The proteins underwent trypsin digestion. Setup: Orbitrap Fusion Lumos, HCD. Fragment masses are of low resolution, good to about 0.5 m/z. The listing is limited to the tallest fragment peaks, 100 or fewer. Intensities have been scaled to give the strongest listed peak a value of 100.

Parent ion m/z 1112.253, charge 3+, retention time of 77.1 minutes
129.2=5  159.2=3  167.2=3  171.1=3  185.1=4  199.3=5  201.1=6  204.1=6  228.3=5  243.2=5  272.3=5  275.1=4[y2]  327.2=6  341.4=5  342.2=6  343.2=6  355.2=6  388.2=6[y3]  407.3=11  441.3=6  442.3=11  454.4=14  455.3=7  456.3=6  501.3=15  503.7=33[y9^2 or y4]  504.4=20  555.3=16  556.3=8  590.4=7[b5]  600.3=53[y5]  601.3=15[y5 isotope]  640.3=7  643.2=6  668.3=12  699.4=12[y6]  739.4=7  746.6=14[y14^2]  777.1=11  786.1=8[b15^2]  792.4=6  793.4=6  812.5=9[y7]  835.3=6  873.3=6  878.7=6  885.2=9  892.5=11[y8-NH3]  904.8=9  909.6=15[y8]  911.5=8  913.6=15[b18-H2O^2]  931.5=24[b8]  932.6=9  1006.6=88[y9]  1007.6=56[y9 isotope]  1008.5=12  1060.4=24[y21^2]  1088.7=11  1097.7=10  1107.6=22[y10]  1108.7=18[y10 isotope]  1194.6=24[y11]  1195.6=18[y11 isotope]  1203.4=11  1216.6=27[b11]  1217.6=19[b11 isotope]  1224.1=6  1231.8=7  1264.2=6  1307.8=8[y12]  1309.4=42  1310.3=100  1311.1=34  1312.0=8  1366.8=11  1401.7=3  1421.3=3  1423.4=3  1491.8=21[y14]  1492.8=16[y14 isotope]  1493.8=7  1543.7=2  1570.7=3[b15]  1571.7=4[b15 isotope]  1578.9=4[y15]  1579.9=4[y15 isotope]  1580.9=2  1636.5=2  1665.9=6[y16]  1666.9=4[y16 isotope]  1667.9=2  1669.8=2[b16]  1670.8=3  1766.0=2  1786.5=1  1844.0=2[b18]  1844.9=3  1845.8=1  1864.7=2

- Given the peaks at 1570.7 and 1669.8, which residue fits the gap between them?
  A gap of 99.1 fits valine (V), residue mass 99.1.

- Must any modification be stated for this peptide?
  No modifications to list.

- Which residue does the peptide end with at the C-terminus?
  Lysine (K).

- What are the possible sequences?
  FLNKSPDEPSTPGTVVSSPSISTPPIVPDIQK, probability 99%

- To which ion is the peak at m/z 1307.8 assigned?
  That peak, m/z 1307.8, is y12: the last 12 residues (ISTPPIVPDIQK), charge 1+.